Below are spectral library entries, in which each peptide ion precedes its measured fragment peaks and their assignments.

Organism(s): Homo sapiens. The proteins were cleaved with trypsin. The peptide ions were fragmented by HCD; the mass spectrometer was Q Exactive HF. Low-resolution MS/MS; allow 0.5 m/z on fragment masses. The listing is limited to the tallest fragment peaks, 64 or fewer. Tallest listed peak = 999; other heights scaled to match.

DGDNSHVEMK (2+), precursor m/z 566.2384
[997.5, 113];
[874.5, 477];
[856.5, 106];
[854.3, 240] b8;
[844.4, 112] y7;
[745.3, 400];
[730.4, 146] y6;
[725.3, 144] b7;
[717.4, 156];
[658.4, 563];
[643.4, 200] y5;
[626.2, 288] b6;
[610.2, 103];
[609.2, 96];
[608.2, 122] b6-H2O;
[598.3, 220] a6;
[581.2, 117];
[571.0, 108];
[557.4, 119] precursor-H2O 2+;
[549.2, 96];
[548.3, 131];
[543.5, 112];
[506.3, 271] y4;
[502.1, 109];
[454.2, 162];
[453.1, 207];
[438.3, 167];
[428.2, 110];
[409.3, 118];
[408.2, 97];
[407.2, 217] y3;
[389.2, 448] y3-H2O;
[387.2, 120];
[369.2, 129];
[366.0, 144];
[351.2, 114];
[348.2, 110];
[345.3, 123];
[339.1, 119];
[331.2, 199];
[329.4, 137];
[324.2, 186];
[322.1, 102] y5 2+;
[288.1, 148] b3;
[278.2, 447] y2;
[270.1, 119] b3-H2O;
[258.1, 129];
[243.2, 115];
[240.2, 348];
[237.1, 118];
[226.2, 150];
[225.1, 189];
[222.2, 130];
[216.2, 121];
[209.2, 105];
[201.2, 185];
[175.2, 195];
[173.1, 275] b2;
[155.1, 108] b2-H2O;
[147.1, 598] y1;
[145.0, 196] a2;
[130.1, 387];
[129.1, 999] y1-H2O;
[127.2, 109]
How sure: 99%

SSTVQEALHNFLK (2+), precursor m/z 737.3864
[1099.6, 190] y9;
[1082.6, 351] y9-NH3;
[971.5, 189] y8;
[953.5, 183] b9;
[899.5, 144];
[842.5, 254] y7;
[823.4, 144];
[771.4, 167] y6;
[710.3, 219];
[676.2, 149];
[673.3, 673];
[658.4, 401] y5;
[599.3, 164];
[582.3, 176];
[565.3, 124];
[562.3, 138];
[555.3, 126];
[541.6, 215];
[521.3, 287] y4;
[512.3, 174];
[492.4, 125];
[470.1, 125];
[436.2, 125];
[407.3, 144] y3;
[399.2, 147];
[379.2, 142];
[375.1, 153] b4;
[357.2, 248] b4-H2O;
[332.1, 133];
[329.2, 255];
[293.1, 138];
[276.1, 246] b3;
[269.1, 124];
[266.1, 131];
[262.1, 141];
[260.2, 123] y2;
[259.1, 123];
[258.1, 999] b3-H2O;
[252.2, 181];
[251.1, 149];
[242.1, 150] y2-H2O;
[240.1, 405];
[234.2, 146];
[233.2, 144];
[230.1, 165];
[229.0, 123];
[219.1, 155];
[209.2, 162];
[201.1, 181];
[199.2, 139];
[191.2, 196];
[186.1, 126];
[185.2, 142];
[183.2, 157];
[175.1, 310] b2;
[173.2, 317];
[159.2, 191];
[157.2, 128];
[155.1, 166];
[147.0, 257] a2 or y1;
[136.1, 247];
[130.2, 229];
[129.1, 401] y1-H2O;
[120.2, 147]
How sure: 99%

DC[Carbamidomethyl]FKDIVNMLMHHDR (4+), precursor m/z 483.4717
[1053.4, 110] y8;
[939.5, 113] y7;
[818.4, 125];
[809.3, 295] y6 isotope;
[808.4, 572] y6;
[780.3, 292] b6 isotope;
[779.3, 482] b6;
[751.3, 157] a6;
[706.3, 97];
[705.3, 178];
[696.3, 358] y5 isotope;
[695.3, 947] y5;
[667.3, 387] b5 isotope;
[666.2, 875] b5;
[649.2, 110];
[648.2, 185] b5-H2O;
[576.8, 158] y9 2+;
[568.4, 121];
[565.3, 323] y4 isotope;
[564.2, 999] y4;
[551.2, 164] b4;
[532.9, 123];
[527.9, 291];
[527.3, 364] y8 2+;
[519.0, 323];
[510.1, 107];
[504.1, 137];
[476.1, 287];
[475.2, 97];
[470.4, 421] y7 2+;
[428.2, 168] y3 isotope;
[427.2, 783] y3;
[423.1, 116] b3;
[410.2, 170] y3-NH3;
[404.9, 484] y6 2+;
[391.2, 209];
[376.2, 179];
[367.2, 102];
[359.2, 286];
[353.3, 103];
[348.3, 393] y5 2+;
[332.1, 201];
[328.2, 95];
[311.1, 97];
[290.1, 229] y2;
[282.9, 678] y4 2+;
[276.2, 657] b4 2+ or b2;
[269.2, 116];
[259.1, 125];
[248.1, 120] a2;
[246.2, 321];
[245.1, 102];
[229.1, 167];
[218.1, 349];
[217.1, 190];
[214.2, 243] y3 2+;
[201.1, 192];
[175.1, 539] y1;
[170.1, 341];
[169.1, 93];
[159.0, 164];
[133.1, 453];
[129.1, 396];
[120.2, 95] Imm-F
How sure: 99%